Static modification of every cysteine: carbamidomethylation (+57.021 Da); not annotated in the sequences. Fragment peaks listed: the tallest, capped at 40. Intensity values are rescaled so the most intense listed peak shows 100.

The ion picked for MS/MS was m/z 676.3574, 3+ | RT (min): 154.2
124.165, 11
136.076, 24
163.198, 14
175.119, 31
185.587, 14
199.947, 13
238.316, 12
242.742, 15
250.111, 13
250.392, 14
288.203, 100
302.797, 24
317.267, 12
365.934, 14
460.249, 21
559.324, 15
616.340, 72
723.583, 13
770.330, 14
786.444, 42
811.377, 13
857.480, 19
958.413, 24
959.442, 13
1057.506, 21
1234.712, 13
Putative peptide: YNVHSLDEVLAGIGVGDIR, probability 0.99
Modified residues: none
Molecular formula: C89H143N25O29
Share of listed intensity explained: 65%
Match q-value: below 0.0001
Order not fixed by the main ion series: Y1-E8, G12-I13, G16-D17
Fragment matches: 136.076 [Y immonium]; 175.119 [y1]; 288.203 [y2]; 460.249 [y4]; 559.324 [y5]; 616.340 [y6]; 786.444 [y8]; 811.377 [b7-H2O]; 857.480 [y9]; 958.413 [b8]; 1057.506 [b9]

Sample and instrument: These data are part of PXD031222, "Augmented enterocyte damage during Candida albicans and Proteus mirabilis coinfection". The study covers Candida albicans and Proteus mirabilis HI4320. Sample details: strain: HI4320; medium: KBM cell culture medium; treatment: none (unconditioned medium); time: 5 h. Enzyme: trypsin. Instrument of acquisition: Q Exactive HF.